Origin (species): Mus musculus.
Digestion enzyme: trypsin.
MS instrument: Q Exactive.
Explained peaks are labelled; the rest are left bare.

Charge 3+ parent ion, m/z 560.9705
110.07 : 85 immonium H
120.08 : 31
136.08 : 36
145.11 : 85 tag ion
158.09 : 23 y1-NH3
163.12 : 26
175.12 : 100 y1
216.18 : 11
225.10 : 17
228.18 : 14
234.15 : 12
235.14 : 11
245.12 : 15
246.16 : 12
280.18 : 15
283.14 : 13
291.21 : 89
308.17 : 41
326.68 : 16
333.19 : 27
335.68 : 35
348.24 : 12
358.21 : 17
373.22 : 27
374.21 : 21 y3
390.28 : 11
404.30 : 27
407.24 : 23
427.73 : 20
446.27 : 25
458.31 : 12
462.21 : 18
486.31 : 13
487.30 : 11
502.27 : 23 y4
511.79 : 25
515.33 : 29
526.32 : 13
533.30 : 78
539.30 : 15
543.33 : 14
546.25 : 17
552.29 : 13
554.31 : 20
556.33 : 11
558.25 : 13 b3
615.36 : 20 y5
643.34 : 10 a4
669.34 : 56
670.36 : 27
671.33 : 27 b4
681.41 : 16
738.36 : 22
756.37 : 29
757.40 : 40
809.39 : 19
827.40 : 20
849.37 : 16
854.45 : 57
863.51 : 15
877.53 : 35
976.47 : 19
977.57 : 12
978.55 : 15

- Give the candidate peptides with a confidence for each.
  (itraq4)-HEM(ox)LPANLIQAQR
Reliability: 99%

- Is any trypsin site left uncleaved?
  No.

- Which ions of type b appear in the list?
  b3 and b4.

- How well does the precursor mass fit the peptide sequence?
  We calculate m/z 560.9706, so the error is -0.1 ppm.